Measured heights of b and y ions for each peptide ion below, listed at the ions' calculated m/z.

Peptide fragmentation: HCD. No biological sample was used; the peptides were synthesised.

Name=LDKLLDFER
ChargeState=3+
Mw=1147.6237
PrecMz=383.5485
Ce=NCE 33
mz;Int.;ion
451.230;100;y3
679.341;92;y5
792.425;84;y6
566.257;75;y4
226.119;56;y3(2+)
175.119;55;y1
357.213;32;b3
304.162;30;y2
470.297;22;b4
460.764;8;y7(2+)
229.118;7;b2
518.277;4;y8(2+)
583.381;2;b5

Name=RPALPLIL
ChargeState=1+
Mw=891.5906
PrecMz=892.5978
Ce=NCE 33
mz;Int.;ion
761.503;100;b7
254.161;72;b2
455.323;60;y4
438.282;58;b4
648.419;30;b6
325.198;28;b3
736.497;20;y7
568.407;19;y5
245.186;14;y2

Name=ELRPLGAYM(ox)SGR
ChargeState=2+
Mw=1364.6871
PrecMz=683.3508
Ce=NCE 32
mz;Int.;ion
618.830;100;y11(2+)
399.235;65;b3
967.467;45;y9
900.494;18;b8
175.119;17;y1
484.237;14;y9(2+)
737.430;13;b7
757.330;12;y7
232.140;8;y2
243.134;8;b2
1047.529;8;b9
562.287;6;y10(2+)
319.172;5;y3
609.372;4;b5
629.271;4;y5
1191.583;4;b11
369.219;3;b7(2+)
450.751;3;b8(2+)
870.414;3;y8

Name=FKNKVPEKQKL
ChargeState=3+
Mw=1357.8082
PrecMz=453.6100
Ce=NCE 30
mz;Int.;ion
742.446;100;y6
371.727;65;y6(2+)
309.192;50;b5(2+)
542.330;50;y9(2+)
606.377;29;y10(2+)
276.171;20;b2
518.309;19;b4
617.377;15;b5
841.514;14;y7
132.102;12;y1
516.350;12;y4
645.393;12;y5
390.214;10;b3
260.197;8;y2
388.255;6;y3
550.317;6;b9(2+)
258.679;5;y4(2+)
486.287;5;b8(2+)
422.240;4;b7(2+)
357.719;3;b6(2+)

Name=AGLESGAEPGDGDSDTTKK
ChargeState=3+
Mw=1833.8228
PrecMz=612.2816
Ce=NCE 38
mz;Int.;ion
1120.512;100;y11
560.759;88;y11(2+)
1023.459;42;y10
851.411;35;y8
679.362;31;y6
242.150;23;b3
477.303;23;y4
966.437;18;y9
129.066;15;b2
275.208;12;y2
147.113;11;y1
592.330;8;y5
376.255;7;y3
512.233;7;y10(2+)
794.389;7;y7
371.193;5;b4
340.185;4;y6(2+)
426.209;4;y8(2+)
483.722;4;y9(2+)
1249.554;4;y12
458.225;3;b5
515.246;3;b6
732.826;3;y15(2+)
397.698;2;y7(2+)
586.283;2;b7
689.310;1;y14(2+)
715.326;1;b8

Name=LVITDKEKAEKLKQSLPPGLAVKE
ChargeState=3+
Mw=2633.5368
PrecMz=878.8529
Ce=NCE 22
mz;Int.;ion
913.043;100;b16(2+)
810.472;53;y8
1180.202;42;b22(2+)
276.155;24;y2
748.956;24;b13(2+)
754.464;20;y14(2+)
1130.667;18;b21(2+)
812.985;13;b14(2+)
1211.699;13;y22(2+)
856.501;12;b15(2+)
1138.647;12;y11
1155.157;12;y21(2+)
684.909;11;b12(2+)
1047.120;10;y19(2+)
1010.588;9;y10
918.551;8;y17(2+)
1095.149;8;b20(2+)
213.160;7;b2
633.874;7;y12(2+)
923.556;6;y9
446.261;5;y4
628.366;5;b11(2+)
690.417;5;y13(2+)
713.419;5;y7

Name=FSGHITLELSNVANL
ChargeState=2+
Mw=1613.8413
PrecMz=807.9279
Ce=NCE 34
mz;Int.;ion
885.446;100;b8
542.272;52;b5
1199.605;47;b11
998.531;46;b9
429.188;39;b4
246.145;37;y2
643.320;33;b6
756.404;31;b7
1085.563;27;b10
543.285;23;b10(2+)
443.227;17;b8(2+)
649.841;17;b12(2+)
132.102;14;y1
1298.674;14;b12
499.769;10;b9(2+)
317.182;9;y3
1369.711;8;b13
600.306;6;b11(2+)
235.108;5;b2

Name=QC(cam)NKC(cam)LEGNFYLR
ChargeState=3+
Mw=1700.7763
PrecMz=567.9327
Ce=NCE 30
mz;Int.;ion
769.399;100;y6
598.335;46;y4
898.442;46;y7
451.266;40;y3
175.119;25;y1
288.203;22;y2
712.378;22;y5
1011.526;11;y8
1171.556;7;y9
531.234;6;b4
650.329;6;y10(2+)
707.351;6;y11(2+)
289.096;5;b2
299.671;5;y4(2+)
467.199;3;b7(2+)
402.678;2;b6(2+)

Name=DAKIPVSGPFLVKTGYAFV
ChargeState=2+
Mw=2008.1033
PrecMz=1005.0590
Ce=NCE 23
mz;Int.;ion
428.250;100;b4
315.166;26;b3
946.519;24;b18(2+)
947.545;23;y18(2+)
872.985;19;b17(2+)
791.437;11;y15(2+)
847.979;11;y16(2+)
1581.868;10;y15
624.372;9;b6
785.419;9;y7
837.467;9;b16(2+)
912.027;8;y17(2+)
1224.699;8;b12
711.404;6;b7
768.425;4;b8
884.488;4;y8
1385.746;4;y13
657.324;3;y6
997.572;3;y9
1125.630;3;b11
1241.693;3;y11
1298.714;3;y12
1352.794;3;b13
525.303;2;b5
727.424;2;b14(2+)
265.155;1;y2
1012.546;1;b10

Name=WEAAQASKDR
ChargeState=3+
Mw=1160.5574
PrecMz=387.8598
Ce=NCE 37
mz;Int.;ion
576.310;100;y5
175.119;81;y1
505.273;69;y4
290.146;29;y2
704.369;23;y6
418.241;21;y3
775.406;20;y7
488.246;11;y9(2+)
253.140;8;y4(2+)
458.203;8;b4
388.206;7;y7(2+)
288.659;6;y5(2+)
316.129;5;b2
423.725;4;y8(2+)
352.688;3;y6(2+)
387.166;3;b3
846.443;2;y8
209.624;1;y3(2+)

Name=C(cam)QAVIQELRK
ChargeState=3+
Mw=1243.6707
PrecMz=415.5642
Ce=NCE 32
mz;Int.;ion
360.134;100;b3
673.399;98;y5
545.341;78;y4
459.202;53;b4
416.298;45;y3
786.483;42;y6
289.096;38;b2
393.745;38;y6(2+)
478.798;13;y8(2+)
303.214;11;y2
443.279;10;y7(2+)
337.203;9;y5(2+)
147.113;6;y1
885.552;6;y7
572.286;5;b5
208.653;4;y3(2+)
542.827;1;y9(2+)
956.589;1;y8

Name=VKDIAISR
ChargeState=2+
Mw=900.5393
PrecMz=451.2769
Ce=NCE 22
mz;Int.;ion
674.383;100;y6
401.743;40;y7(2+)
228.171;26;b2
446.272;21;y4
559.356;14;y5
343.198;9;b3
375.235;6;y3
456.282;5;b4
262.151;3;y2
802.478;3;y7
527.319;2;b5
640.403;2;b6
175.119;1;y1